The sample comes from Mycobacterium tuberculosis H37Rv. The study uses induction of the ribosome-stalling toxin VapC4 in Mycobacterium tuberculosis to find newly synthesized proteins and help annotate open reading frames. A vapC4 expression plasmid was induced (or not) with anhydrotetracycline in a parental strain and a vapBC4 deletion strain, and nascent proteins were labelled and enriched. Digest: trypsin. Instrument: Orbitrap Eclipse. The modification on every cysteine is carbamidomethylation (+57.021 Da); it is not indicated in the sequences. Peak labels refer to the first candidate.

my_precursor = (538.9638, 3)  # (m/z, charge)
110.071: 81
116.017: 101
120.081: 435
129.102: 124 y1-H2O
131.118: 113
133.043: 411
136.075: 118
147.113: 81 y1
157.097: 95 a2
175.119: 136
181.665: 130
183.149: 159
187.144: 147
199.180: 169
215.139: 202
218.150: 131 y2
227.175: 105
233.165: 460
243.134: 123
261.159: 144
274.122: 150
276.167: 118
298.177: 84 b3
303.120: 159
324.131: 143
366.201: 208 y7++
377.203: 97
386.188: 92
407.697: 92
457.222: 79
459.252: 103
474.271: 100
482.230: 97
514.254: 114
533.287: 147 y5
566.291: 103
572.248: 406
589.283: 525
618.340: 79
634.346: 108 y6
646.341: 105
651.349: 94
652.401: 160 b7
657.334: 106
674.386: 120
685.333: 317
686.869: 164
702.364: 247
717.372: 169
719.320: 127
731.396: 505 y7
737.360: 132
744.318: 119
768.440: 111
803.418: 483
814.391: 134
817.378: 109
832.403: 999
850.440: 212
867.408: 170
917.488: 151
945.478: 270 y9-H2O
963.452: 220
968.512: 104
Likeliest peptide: SPILLAGMTPTTVDAK (prob. 0.90)
PTMs: none; Chemical formula: C71H123N17O23S; Error: -0.2 ppm; Explained intensity: 16%; Bond coverage: 7 of 15; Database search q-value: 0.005; Source protein: Probable fatty acid synthase Fas (Fatty acid synthetase) (fas, P95029); Species: Mycobacterium tuberculosis; Order taken from the database: S1-I3, L4-G7, M8-T9, T12-D14